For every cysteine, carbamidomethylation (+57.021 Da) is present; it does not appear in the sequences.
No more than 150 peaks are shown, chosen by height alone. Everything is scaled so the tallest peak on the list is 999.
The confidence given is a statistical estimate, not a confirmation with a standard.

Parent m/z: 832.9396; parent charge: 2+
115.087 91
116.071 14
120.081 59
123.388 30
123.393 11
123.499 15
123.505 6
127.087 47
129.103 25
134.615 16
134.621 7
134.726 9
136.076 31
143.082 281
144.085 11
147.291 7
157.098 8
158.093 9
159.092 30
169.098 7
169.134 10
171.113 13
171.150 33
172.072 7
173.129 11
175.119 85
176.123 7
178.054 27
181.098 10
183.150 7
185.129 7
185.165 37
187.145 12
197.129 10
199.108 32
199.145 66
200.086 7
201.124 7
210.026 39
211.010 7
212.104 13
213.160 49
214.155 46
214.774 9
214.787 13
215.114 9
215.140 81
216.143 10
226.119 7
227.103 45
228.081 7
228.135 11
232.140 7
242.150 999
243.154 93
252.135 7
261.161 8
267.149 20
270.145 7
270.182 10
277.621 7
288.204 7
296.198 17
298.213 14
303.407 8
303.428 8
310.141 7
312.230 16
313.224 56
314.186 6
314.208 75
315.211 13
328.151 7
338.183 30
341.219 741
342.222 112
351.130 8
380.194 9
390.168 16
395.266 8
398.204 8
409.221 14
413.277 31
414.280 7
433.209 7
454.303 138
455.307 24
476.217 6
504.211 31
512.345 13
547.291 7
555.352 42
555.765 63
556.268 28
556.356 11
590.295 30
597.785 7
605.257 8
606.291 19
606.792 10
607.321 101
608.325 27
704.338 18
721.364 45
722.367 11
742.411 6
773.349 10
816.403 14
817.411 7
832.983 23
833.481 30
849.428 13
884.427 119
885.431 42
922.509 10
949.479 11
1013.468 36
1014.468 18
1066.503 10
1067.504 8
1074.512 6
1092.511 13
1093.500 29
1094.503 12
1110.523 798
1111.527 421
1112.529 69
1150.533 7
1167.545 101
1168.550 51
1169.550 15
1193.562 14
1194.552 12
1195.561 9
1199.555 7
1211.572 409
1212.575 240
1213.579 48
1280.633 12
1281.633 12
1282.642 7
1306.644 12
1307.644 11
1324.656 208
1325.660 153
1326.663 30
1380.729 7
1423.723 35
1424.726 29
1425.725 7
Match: [+43.0058]-VVVITPEYNPTAYR
Match confidence: 0.90
PTMs: carbamylation on the N-terminus
Molecular formula: C76H117N19O23
Calculated monoisotopic mass: 1663.8570 Da
Share of listed intensity explained: 87%
Bond coverage: 12 of 13
Protein match: Nitrite oxidoreductase, alpha subunit (nxrA, A0A0S4KRS1)
Residues: 331-344
Order not fixed by the main ion series: P10-T11
Identified fragments: 115.09 a1, 136.08 Imm-Y, 143.08 b1, 144.09 b1 13C, 158.09 y1-NH3, 171.11 internal TP-CO, 171.15 internal VV-CO, 175.12 y1, 176.12 y1 13C, 181.10 internal TP-H2O, 185.17 internal VI-CO, 187.15 internal IT-CO, 197.13 internal IT-H2O, 199.11 internal TP, 199.15 internal VV, 212.10 internal NP, 213.16 internal VI, 214.16 a2, 215.14 internal IT, 216.14 internal IT 13C, 227.10 internal PE, 242.15 b2, 243.15 b2 13C, 252.14 internal PTA-H2O, 270.15 internal PTA, 296.20 internal VIT-H2O, 310.14 internal TPE-H2O, 312.23 internal VVI, 313.22 a3, 314.21 internal VIT, 315.21 internal VIT 13C, 328.15 internal TPE, 338.18 y2, 341.22 b3, 342.22 b3 13C, 390.17 internal PEY, 409.22 y3, 413.28 internal VVIT, 414.28 internal VVIT 13C, 433.21 internal PTAY, 454.30 b4, 455.31 b4 13C, 476.22 internal YNPT, 504.21 internal PEYN, 555.35 b5, 555.77 y9 2+, 556.27 y9 2+ 13C, 556.36 b5 13C, 590.30 y5-NH3, 606.29 y10 2+, 606.79 y10 2+ 13C, 607.32 y5, 608.33 y5 13C, 704.34 y6-NH3, 721.36 y6, 722.37 y6 13C, 884.43 y7, 885.43 y7 13C, 1013.47 y8, 1014.47 y8 13C, 1092.51 y9-H2O, 1093.50 y9-NH3, 1094.50 y9-NH3 13C, 1110.52 y9, 1111.53 y9 13C, 1112.53 y9 13C2, 1193.56 y10-H2O, 1211.57 y10, 1212.58 y10 13C, 1213.58 y10 13C2, 1306.64 y11-H2O, 1307.64 y11-H2O 13C, 1324.66 y11, 1325.66 y11 13C, 1326.66 y11 13C2, 1423.72 y12, 1424.73 y12 13C, 1425.73 y12 13C2

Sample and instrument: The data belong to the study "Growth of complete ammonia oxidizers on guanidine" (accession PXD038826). Species of origin: Candidatus Nitrospira inopinata. Digestion protease: trypsin. Instrument = Q Exactive HF; fragmentation = HCD.